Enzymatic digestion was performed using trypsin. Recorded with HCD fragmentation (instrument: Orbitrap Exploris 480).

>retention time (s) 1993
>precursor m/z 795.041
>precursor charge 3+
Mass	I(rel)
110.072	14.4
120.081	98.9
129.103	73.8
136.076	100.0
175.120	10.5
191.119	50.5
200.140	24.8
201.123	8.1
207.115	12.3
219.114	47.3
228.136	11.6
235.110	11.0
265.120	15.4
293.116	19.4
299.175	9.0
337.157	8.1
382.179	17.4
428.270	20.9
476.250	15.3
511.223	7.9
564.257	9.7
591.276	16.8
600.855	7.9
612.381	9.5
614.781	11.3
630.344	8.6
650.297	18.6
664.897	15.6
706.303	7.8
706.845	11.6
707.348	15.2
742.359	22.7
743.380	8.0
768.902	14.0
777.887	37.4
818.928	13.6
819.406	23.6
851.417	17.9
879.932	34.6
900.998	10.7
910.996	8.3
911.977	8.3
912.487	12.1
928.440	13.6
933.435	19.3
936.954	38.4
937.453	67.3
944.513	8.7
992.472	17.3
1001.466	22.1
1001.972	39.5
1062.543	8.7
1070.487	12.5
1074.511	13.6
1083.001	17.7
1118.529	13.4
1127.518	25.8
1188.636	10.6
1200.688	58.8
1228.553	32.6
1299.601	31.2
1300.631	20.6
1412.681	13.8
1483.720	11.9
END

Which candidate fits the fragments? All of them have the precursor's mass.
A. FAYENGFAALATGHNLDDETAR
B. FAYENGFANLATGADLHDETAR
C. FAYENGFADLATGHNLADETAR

A

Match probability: 99%
Marked peaks:
110.072,immonium H
120.081,immonium F
136.076,immonium Y
175.120,y1
191.119,a2
200.140,NL-CO internal
207.115,AY-CO internal
219.114,b2
228.136,NL internal
235.110,AY internal
265.120,YE-CO internal
293.116,YE internal
382.179,b3
476.250,y4
511.223,b4
564.257,y10^2+
591.276,y5
614.781,y11^2+
650.297,y12^2+
706.303,y6
706.845,y13^2+
707.348,y13^2+ isotope
742.359,y14^2+
777.887,y15^2+
851.417,y16^2+
879.932,y17^2+
928.440,y18-NH3^2+
933.435,y8
936.954,y18^2+
937.453,y18^2+ isotope
992.472,y19-H2O^2+
1001.466,y19^2+
1001.972,y19^2+ isotope
1070.487,y9
1083.001,y20^2+
1118.529,y21^2+
1127.518,y10
1228.553,y11
1299.601,y12
1412.681,y13
1483.720,y14